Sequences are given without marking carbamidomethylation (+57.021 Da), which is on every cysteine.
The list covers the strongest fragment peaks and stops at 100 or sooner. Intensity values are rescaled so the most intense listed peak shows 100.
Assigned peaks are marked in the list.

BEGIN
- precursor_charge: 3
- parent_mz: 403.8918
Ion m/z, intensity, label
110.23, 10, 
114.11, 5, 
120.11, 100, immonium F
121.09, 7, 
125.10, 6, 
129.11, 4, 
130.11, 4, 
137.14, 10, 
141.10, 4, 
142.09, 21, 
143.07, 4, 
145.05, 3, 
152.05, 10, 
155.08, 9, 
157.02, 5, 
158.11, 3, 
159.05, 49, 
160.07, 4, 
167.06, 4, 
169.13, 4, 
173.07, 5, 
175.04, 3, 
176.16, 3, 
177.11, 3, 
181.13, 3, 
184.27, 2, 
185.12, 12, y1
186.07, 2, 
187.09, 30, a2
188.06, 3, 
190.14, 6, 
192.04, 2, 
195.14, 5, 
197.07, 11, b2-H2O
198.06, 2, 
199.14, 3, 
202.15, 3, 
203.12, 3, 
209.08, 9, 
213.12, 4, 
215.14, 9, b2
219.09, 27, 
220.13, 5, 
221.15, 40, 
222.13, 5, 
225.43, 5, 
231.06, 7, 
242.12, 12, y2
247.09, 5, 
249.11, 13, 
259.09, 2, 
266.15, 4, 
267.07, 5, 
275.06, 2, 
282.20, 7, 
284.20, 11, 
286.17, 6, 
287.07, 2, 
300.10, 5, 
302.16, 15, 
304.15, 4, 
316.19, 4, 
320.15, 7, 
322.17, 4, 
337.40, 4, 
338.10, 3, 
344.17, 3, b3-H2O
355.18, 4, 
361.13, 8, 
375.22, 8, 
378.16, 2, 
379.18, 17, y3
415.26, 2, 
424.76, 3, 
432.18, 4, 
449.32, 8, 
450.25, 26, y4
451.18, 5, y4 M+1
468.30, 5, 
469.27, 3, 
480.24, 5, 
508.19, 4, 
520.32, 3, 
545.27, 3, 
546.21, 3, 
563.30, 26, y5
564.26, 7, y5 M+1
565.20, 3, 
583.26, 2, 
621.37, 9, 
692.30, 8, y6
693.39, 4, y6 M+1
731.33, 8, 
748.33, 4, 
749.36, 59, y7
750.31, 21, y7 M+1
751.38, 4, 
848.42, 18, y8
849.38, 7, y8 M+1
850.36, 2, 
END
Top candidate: LTFVGELAHGR[Label:13C(6)15N(4)], 99%
Chemical formula: C48[13C]6H86N12[15N]4O15; Intensity explained: 42%; Cleavages seen: 9 of 10; Neutral mass: 1208.654 Da; Stretches of unproven order: L1-T2

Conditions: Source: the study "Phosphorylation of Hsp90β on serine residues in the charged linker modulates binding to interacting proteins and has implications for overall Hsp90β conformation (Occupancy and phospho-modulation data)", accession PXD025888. Sample from Homo sapiens. The mass spectrometer was Orbitrap Fusion. Fragment m/z values are accurate only to about 0.5.